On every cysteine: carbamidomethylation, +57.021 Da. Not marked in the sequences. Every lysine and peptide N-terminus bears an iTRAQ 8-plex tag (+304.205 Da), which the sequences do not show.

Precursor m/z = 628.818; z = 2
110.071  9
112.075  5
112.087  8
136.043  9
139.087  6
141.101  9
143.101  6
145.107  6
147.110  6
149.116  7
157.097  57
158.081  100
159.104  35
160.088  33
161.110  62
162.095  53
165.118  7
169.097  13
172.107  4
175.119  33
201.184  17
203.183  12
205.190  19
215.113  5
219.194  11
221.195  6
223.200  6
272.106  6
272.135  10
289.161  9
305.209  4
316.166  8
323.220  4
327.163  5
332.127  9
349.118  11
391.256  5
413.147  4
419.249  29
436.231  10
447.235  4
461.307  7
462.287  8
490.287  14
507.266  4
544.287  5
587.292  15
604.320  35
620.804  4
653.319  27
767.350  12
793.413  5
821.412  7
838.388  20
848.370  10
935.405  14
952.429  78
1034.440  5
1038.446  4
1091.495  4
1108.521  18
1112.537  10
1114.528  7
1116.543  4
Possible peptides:
1. NAM[+31.9898]PAFGGR (confidence 0.90)
Formula: C46[13C]7H85N16[15N]O16S
Monoisotopic mass: 1255.6286 Da
Intensity explained: 24%
Bond coverage: 7 of 8
Measured neutral mass: 1255.621 Da
Peak annotations:
| m/z | ion |
|---|---|
| 604.320 | y(6) |
| 175.119 | y(1) |
| 653.319 | b(3) |
| 838.388 | y(8) |
| 587.292 | y(6)-NH3 |
| 490.287 | b(2) |
| 767.350 | y(7) |
| 436.231 | y(4) |
| 272.135 | y(3)-NH3 |
| 289.161 | y(3) |
| 332.127 | int(AM[+31.9898]P) |
| 112.087 | immonium R-NH3 |
| 316.166 | int(PAF) |
| 821.412 | b(5) |
| 215.113 | y(2)-NH3 |
| 391.256 | a(1) |
| 793.413 | a(5) |
| 507.266 | y(5) |

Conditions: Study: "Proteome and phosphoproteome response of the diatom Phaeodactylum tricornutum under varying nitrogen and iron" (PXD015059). The sample was obtained from Phaeodactylum tricornutum. Sample details: material: cells. Proteolysis was carried out with trypsin. Instrument = LTQ Orbitrap Velos.